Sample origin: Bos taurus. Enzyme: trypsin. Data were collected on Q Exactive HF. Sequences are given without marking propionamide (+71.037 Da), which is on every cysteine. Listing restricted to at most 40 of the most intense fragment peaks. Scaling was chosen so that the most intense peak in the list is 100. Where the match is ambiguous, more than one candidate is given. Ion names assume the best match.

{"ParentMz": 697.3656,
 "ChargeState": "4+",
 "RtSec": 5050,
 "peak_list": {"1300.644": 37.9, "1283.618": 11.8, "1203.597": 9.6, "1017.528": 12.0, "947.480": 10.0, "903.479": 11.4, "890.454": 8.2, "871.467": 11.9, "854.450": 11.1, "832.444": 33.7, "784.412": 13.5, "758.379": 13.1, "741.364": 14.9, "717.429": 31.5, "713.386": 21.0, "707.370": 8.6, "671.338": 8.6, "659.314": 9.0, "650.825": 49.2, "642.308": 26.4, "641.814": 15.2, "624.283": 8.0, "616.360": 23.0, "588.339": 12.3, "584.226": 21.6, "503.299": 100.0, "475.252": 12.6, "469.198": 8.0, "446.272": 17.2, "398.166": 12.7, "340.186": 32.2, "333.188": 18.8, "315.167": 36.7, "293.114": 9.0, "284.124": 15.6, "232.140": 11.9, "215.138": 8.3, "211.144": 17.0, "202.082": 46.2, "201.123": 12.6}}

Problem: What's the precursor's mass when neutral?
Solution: A neutral mass of 2785.433 Da follows from (m/z − 1.00728) × 4.

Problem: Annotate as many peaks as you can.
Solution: 503.299 is y5 | 650.825 is y13²⁺ | 202.082 is b2 | 1300.644 is y13 | 315.167 is b3 | 832.444 is y8 | 340.186 is internal PLE | 717.429 is y7 | 642.308 is y13-NH3²⁺ | 584.226 is internal PGENAD | 713.386 is internal PLEYLP | 333.188 is y3 | 446.272 is y4 | 211.144 is internal IP | 284.124 is internal PGE | 641.814 is y13-H2O²⁺ | 741.364 is b8-NH3 | 758.379 is b8 | 398.166 is internal PGEN | 1017.528 is y10 | 232.140 is y2 | 871.467 is b9 | 1283.618 is y13-NH3 | 903.479 is y9 | 854.450 is b9-NH3 | 1203.597 is y12 | 293.114 is internal EY | 659.314 is b7 | 707.370 is y14²⁺ | 215.138 is internal TL

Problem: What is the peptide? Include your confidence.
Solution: SNLVGMGVIPLEYLPGENADTLGLTGR (0.99)

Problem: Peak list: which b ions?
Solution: b2, b3, b7, b8 and b9.

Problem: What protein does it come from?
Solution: Cytoplasmic aconitate hydratase (ACO1, Q0VCU1), residues 806 to 832.

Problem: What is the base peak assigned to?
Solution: For m/z 503.299, the assignment is y5: the last 5 residues (GLTGR), charge 1+.